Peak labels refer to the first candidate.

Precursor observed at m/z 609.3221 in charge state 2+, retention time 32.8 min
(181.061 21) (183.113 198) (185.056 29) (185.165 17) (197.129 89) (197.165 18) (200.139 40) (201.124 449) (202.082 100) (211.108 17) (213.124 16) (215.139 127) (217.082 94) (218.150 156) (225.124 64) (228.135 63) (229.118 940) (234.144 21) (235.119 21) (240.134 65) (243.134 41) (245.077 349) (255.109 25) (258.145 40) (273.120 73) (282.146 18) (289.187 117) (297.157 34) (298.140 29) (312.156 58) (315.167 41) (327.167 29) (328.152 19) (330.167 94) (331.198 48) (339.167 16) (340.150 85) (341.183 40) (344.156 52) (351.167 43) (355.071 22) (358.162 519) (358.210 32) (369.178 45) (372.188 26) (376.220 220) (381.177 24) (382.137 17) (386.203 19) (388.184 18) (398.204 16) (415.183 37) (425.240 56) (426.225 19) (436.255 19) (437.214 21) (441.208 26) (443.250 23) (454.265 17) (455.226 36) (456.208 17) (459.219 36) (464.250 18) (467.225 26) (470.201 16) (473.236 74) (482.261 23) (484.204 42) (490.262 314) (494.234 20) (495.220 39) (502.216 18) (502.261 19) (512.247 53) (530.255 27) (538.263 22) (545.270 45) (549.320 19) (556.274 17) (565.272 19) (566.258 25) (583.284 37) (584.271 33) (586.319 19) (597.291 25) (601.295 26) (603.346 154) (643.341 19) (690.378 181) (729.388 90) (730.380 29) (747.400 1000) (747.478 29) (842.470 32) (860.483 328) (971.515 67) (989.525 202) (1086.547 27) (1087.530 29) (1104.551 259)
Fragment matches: 200.139 -> y(2)-H2O, 201.124 -> a(2), 202.082 -> internal NS, 211.108 -> b(2)-H2O, 215.139 -> internal EL-CO, 217.082 -> internal DE-CO, 218.150 -> y(2), 225.124 -> internal EL-H2O, 228.135 -> internal IN, 229.118 -> b(2), 240.134 -> internal LGS-H2O, 243.134 -> internal EL, 245.077 -> internal DE, 255.109 -> internal NSA-H2O, 258.145 -> internal LGS, 273.120 -> internal NSA, 289.187 -> y(3), 297.157 -> internal SIN-H2O, 315.167 -> internal SIN, 330.167 -> a(3), 340.150 -> b(3)-H2O, 344.156 -> internal NSAA, 358.162 -> b(3), 358.210 -> y(4)-H2O, 372.188 -> internal GSIN, 376.220 -> y(4), 386.203 -> internal INSA, 415.183 -> internal DELG, 473.236 -> y(5)-NH3, 490.262 -> y(5), 586.319 -> y(6)-NH3, 597.291 -> b(6)-H2O, 603.346 -> y(6), 690.378 -> y(7), 729.388 -> y(8)-H2O, 730.380 -> y(8)-NH3, 747.400 -> y(8), 842.470 -> y(9)-H2O, 860.483 -> y(9), 971.515 -> y(10)-H2O, 989.525 -> y(10), 1086.547 -> y(11)-H2O, 1087.530 -> y(11)-NH3, 1104.551 -> y(11)
Candidate: IDELGSINSAAK
Confidence in the match: 99%
Formula: C51H88N14O20
Calculated monoisotopic mass: 1216.6299 Da
Share of listed intensity explained: 80%
Cleavages seen: 10 of 11
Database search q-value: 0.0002
Source protein: Molybdenum transport protein ModE (modE, Q8KC82)
Observed mass: 1216.630 Da
Order taken from the database: A11-K12

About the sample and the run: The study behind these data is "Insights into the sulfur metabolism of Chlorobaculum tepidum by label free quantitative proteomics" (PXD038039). Taxon: Chlorobaculum tepidum TLS. Recorded for this sample: material: extracellular sulfur globules; time: 40 hours post incubation. The proteins underwent trypsin digestion. Fragmentation mode: HCD.